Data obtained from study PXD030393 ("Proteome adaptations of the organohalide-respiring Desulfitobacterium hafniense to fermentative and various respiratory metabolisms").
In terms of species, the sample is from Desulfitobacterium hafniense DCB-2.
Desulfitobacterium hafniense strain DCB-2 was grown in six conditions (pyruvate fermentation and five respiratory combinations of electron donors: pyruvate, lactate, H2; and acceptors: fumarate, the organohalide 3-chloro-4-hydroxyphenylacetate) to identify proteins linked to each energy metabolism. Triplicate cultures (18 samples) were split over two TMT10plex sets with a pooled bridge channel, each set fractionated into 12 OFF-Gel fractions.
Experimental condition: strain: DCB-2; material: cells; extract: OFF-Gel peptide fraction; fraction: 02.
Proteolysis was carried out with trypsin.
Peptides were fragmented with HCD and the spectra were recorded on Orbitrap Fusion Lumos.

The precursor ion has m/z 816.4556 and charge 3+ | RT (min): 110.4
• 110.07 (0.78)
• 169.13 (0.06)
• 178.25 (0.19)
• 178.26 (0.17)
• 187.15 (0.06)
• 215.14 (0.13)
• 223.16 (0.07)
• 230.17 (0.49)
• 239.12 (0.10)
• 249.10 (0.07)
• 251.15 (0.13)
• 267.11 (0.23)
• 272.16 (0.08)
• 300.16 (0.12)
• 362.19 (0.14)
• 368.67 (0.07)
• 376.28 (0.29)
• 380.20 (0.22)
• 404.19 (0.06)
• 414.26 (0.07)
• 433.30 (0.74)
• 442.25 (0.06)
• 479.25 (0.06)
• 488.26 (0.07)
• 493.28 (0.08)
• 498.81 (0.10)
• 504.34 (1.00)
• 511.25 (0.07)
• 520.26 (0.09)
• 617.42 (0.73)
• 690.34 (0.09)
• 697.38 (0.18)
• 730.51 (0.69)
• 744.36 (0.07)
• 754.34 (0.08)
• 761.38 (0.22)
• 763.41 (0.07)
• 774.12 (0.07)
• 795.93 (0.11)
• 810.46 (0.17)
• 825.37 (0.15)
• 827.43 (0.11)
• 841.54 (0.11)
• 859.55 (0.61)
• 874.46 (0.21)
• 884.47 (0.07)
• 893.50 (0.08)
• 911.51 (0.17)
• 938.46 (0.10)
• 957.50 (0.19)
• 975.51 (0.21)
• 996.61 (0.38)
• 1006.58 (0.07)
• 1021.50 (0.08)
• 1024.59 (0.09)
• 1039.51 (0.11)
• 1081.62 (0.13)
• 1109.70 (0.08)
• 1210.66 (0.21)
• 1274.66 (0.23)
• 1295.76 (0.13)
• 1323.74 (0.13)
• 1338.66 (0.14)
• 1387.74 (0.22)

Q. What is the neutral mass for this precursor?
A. Taking the proton mass 1.00728 off the m/z and then multiplying by 3 gives 2446.345 Da.

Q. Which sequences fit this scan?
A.
#1 [TMT6plex]-M[Oxidation]EM[Oxidation]TALTIGELHELLAGK[TMT6plex] - almost certain, 99%

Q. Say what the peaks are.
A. y3 at 504.34, H immonium at 110.07, y2 at 433.30, y4 at 617.42, y5 at 730.51, y6 at 859.55, whole tag at 230.17, y7 at 996.61, y1 at 376.28, b10-CH4SO at 1274.66, HE internal at 267.11, b11-CH4SO at 1387.74, b5-CH4SO at 761.38, ELH internal at 380.20, b6-CH4SO at 874.46, b7-CH4SO at 975.51, b5 at 825.37, ELH-H2O internal at 362.19, b10 at 1338.66, LH internal at 251.15, LT internal at 215.14, y10 at 1295.76, IGE internal at 300.16, b7 at 1039.51, y6-H2O at 841.54, b6 at 938.46, y7 2+ at 498.81, HE-CO internal at 239.12, b4-CH4SO at 690.34, y8 at 1109.70, b7-H2O at 1021.50, TIG internal at 272.16, b4 at 754.34, LHEL internal at 493.28, HE-H2O internal at 249.10, LH-CO internal at 223.16, LT-CO internal at 187.15, b2-CH4SO at 442.25

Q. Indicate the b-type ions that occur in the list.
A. b4, b5, b6, b7 and b10.

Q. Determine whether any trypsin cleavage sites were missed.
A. Count: 0.